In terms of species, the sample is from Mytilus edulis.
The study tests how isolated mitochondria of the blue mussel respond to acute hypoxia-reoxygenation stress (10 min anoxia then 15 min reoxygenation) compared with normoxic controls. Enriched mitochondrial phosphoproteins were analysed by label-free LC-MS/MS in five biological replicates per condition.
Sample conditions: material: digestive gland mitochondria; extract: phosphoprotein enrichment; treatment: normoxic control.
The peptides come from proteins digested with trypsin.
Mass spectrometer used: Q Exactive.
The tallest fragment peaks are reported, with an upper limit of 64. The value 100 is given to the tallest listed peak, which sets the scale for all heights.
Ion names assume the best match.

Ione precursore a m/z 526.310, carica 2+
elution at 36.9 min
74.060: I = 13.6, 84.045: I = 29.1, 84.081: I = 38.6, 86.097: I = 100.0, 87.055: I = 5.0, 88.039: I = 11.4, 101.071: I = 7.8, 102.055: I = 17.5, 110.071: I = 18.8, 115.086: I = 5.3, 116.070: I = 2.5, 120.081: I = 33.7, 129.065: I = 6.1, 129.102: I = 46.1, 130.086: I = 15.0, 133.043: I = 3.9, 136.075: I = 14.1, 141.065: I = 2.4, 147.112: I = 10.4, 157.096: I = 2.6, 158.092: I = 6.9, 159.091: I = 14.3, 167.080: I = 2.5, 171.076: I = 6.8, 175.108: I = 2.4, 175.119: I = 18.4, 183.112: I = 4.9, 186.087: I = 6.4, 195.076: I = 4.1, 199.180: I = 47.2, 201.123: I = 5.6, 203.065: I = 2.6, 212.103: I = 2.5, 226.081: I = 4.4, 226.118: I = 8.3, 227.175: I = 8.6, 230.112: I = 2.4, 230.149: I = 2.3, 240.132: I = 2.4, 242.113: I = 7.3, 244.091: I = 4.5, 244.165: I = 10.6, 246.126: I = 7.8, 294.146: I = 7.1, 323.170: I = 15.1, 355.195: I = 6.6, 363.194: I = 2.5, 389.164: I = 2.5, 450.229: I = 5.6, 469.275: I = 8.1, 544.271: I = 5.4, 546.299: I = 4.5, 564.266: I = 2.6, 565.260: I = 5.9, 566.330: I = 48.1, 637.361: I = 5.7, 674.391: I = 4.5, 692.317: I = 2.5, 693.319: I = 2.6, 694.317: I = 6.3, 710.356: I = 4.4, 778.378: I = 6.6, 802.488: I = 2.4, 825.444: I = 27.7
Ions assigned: y1 +K at 147.11, y2 +P at 244.17, y4 +PQ at 469.28, y5 +P at 566.33, y6 +A at 637.36, y8 +ST at 825.44, b2 +LI at 227.18, y1-H2O at 129.10, y1-NH3 at 130.09, y3-NH3 at 355.20, a2 at 199.18, int. PPQ at 323.17, imm(T) at 74.06, imm(Q-NH3) at 84.05, imm(K-NH3) at 84.08, imm(L/I) at 86.10, imm(Q) at 101.07
Interpretation: LISTAPPQPK
Est. probability: 99%
Chemical formula: C48H82N12O14
Theoretical neutral mass: 1050.6073 Da
Intensity explained: 59%
Bond coverage: 6 of 9
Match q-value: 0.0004
Source protein: Transmembrane protein 245 (MEDL_1426, A0A8S3PQG3)
Protein positions: 290-299
Neutral mass: 1050.605 Da
Residues whose order the peaks leave open: S3-T4, P7-Q8